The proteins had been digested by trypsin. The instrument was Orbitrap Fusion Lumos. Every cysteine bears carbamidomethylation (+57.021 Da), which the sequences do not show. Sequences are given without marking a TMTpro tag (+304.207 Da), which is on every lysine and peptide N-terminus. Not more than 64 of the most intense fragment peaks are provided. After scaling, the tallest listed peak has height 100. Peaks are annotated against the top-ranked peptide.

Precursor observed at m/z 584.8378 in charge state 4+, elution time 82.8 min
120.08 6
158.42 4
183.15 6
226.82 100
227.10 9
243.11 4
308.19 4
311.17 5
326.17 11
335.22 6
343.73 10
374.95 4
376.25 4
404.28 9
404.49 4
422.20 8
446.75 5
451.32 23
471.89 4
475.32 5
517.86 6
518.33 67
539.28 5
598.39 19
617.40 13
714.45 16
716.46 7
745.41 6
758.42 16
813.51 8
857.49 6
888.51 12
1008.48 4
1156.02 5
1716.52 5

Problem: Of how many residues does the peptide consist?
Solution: Residues: 15.

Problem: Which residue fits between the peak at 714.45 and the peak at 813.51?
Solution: The gap amounts to 99.06; the matching residue is valine (V) at residue mass 99.07.

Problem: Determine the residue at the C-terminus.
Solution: K, that is, lysine.

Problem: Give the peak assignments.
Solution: 120.08 [Imm-F], 326.17 [internal VPE], 404.28 [b1], 451.32 [y1], 518.33 [b2], 539.28 [internal PEVVN], 598.39 [y2], 714.45 [b4], 758.42 [y3], 813.51 [b5], 857.49 [y4]

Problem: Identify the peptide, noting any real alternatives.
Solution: VNPVVPEVVNQVCFK, 99%

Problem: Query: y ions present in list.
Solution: y1, y2, y3 and y4.

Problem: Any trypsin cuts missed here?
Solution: None present.